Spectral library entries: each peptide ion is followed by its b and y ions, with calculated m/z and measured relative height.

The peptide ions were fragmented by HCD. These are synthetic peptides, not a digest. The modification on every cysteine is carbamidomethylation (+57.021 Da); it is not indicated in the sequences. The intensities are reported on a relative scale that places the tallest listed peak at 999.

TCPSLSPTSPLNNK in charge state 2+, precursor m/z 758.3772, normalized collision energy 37
(147.113; 80) y1
(261.156; 130) y2
(262.086; 669) b2
(375.199; 300) y3
(435.738; 60) y8^2
(446.170; 20) b4
(488.283; 50) y4
(585.336; 999) y5
(627.838; 20) y12^2
(672.367; 290) y6
(773.415; 80) y7
(870.468; 689) y8
(957.500; 360) y9
(1070.584; 100) y10
(1157.616; 110) y11
(1254.669; 210) y12

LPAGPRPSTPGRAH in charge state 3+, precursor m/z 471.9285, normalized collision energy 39
(156.077; 280) y1
(211.144; 50) b2
(227.114; 70) y2
(269.148; 60) y5^2
(411.714; 20) y8^2
(440.236; 40) y4
(489.765; 50) y9^2
(516.285; 20) b11^2
(537.289; 180) y5
(538.291; 130) y10^2
(566.802; 470) y11^2
(602.321; 999) y12^2
(638.337; 20) y6
(650.847; 340) y13^2
(725.369; 20) y7
(822.422; 220) y8
(978.523; 20) y9

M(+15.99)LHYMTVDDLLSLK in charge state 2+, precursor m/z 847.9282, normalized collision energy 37
(147.113; 979) y1
(260.197; 559) y2
(261.127; 110) b2
(347.229; 849) y3
(398.186; 999) b3
(460.313; 330) y4
(561.249; 430) b4
(561.733; 160) b9^2
(573.397; 310) y5
(688.424; 170) y6
(692.289; 200) b5
(717.869; 190) y12^2
(793.337; 330) b6
(803.451; 160) y7
(892.406; 90) b7
(902.519; 120) y8
(1003.567; 260) y9
(1007.432; 100) b8
(1122.459; 799) b9
(1134.608; 450) y10
(1235.543; 290) b10
(1297.671; 370) y11